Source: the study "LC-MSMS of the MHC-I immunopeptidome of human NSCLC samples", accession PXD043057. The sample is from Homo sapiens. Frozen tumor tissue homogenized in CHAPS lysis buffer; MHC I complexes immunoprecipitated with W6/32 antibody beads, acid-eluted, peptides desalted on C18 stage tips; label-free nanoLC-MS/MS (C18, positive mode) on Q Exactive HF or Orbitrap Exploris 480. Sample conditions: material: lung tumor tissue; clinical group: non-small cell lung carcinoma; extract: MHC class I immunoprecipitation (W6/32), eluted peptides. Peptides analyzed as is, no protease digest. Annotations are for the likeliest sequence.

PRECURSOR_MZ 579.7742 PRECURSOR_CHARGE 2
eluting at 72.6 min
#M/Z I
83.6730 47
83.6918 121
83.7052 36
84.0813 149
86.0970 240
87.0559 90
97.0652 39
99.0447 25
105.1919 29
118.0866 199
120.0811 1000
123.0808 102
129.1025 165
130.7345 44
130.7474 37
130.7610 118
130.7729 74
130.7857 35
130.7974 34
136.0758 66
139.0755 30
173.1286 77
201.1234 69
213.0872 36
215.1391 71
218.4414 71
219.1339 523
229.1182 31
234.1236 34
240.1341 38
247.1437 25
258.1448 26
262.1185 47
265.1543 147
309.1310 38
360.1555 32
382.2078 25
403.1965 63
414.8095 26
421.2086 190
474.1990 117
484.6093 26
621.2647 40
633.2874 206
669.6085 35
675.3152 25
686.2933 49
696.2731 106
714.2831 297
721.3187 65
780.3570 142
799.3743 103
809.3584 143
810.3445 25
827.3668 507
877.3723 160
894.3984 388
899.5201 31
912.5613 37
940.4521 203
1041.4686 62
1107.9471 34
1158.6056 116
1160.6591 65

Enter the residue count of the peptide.
Its length is 9 residues.

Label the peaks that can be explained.
| m/z | ion |
|---|---|
| 118.0866 | y1+ +V |
| 265.1543 | y2+ +F |
| 258.1448 | b2+ +KE |
| 421.2086 | b3+ +Y |
| 633.2874 | b5+ +PD |
| 780.3570 | b6+ +F |
| 894.3984 | b7+ +N |
| 1041.4686 | b8+ +F |
| 247.1437 | y2-H2O+ |
| 721.3187 | y6-NH3+ |
| 240.1341 | b2-H2O+ |
| 403.1965 | b3-H2O+ |
| 877.3723 | b7-NH3+ |
| 360.1555 | internal-PDF |
| 474.1990 | internal-PDFN |
| 621.2647 | internal-PDFNF |
| 84.0813 | K-NH3 immonium |
| 87.0559 | N immonium |
| 120.0811 | F immonium |
| 136.0758 | Y immonium |

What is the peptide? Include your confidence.
KEYPDFNFV
Confidence in the match: 99%

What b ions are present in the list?
b2, b3, b5, b6, b7 and b8.

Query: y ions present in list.
y1 and y2.